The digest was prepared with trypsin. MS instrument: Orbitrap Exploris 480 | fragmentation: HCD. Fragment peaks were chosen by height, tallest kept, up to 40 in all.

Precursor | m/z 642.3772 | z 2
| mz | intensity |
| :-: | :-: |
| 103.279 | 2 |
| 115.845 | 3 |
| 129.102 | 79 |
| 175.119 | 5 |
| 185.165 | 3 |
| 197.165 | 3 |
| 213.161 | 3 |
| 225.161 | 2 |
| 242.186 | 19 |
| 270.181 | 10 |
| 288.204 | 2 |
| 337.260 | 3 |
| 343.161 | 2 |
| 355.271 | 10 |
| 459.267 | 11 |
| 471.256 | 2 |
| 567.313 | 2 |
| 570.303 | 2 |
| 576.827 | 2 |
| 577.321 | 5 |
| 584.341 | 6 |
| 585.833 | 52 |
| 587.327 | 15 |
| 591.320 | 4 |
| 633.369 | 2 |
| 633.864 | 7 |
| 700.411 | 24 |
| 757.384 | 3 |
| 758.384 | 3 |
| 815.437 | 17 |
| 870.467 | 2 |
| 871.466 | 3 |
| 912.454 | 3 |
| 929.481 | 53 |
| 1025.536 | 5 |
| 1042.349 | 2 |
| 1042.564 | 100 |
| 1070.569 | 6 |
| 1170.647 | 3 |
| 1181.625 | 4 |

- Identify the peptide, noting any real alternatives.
  IKLNDLQGNLR
Posterior probability: 0.99

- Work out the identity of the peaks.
  175.12 y1, 225.16 b2-NH3, 242.19 b2, 288.20 y2, 337.26 b3-H2O, 343.16 int(LND), 355.27 b3, 459.27 y4, 471.26 int(KLND), 567.31 b5-NH3, 570.30 y5-NH3, 576.83 y10-H2O++, 577.32 y10-NH3++, 584.34 b5, 585.83 y10++, 587.33 y5, 633.37 prec-H2O++, 633.86 prec-NH3++, 700.41 y6, 815.44 y7, 912.45 y8-NH3, 929.48 y8, 1025.54 y9-NH3, 1042.56 y9

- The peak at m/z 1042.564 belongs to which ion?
  m/z 1042.564 = y9; the last 9 residues (LNDLQGNLR), charge 1+.

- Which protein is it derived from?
  DNA-directed RNA polymerase subunit beta (rpoB, F0RA30, Cellulophaga lytica), residues 1002 to 1012.